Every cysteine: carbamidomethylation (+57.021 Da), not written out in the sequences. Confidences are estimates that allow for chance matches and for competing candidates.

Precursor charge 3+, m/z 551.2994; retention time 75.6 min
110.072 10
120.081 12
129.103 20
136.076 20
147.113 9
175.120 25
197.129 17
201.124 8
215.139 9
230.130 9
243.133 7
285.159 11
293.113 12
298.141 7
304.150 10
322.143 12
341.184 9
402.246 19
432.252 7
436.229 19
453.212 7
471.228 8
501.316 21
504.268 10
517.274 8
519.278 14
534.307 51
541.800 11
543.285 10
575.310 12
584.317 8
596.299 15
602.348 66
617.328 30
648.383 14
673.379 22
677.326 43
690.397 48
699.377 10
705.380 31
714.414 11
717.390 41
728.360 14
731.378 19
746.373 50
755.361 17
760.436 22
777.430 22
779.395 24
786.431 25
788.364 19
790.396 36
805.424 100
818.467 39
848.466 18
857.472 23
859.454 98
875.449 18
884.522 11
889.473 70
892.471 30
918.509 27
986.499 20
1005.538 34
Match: AGAVHVLEASDTVNIR [99%]
Modified residues: none
Calculated monoisotopic mass: 1650.8689 Da
Bond coverage: 8 of 15
Species: Toxoplasma gondii
Observed mass: 1650.876 Da
Marked peaks: 110.07 (immonium H) | 175.12 (y1) | 402.25 (y3) | 436.23 (b5) | 501.32 (y4) | 648.38 (b7) | 699.38 (y6-H2O) | 717.39 (y6) | 777.43 (b8) | 848.47 (b9) | 875.45 (y8) | 986.50 (y9-H2O)

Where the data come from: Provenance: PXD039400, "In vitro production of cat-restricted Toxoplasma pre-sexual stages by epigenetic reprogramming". Species in the dataset: Homo sapiens and Toxoplasma gondii RH. Sample conditions: strain: RH AP2XII-1 mAID / AP2XI-2 mAID; material: infected human foreskin fibroblast cells; genotype: AP2XII-1 and AP2XI-2 conditional double knockdown (auxin-inducible degron); treatment: indole-3-acetic acid (AP2 depletion); time: 48 h; medium: DMEM with 10% fetal bovine serum. For digestion, trypsin was used. Mass spectrometer: Q Exactive HF.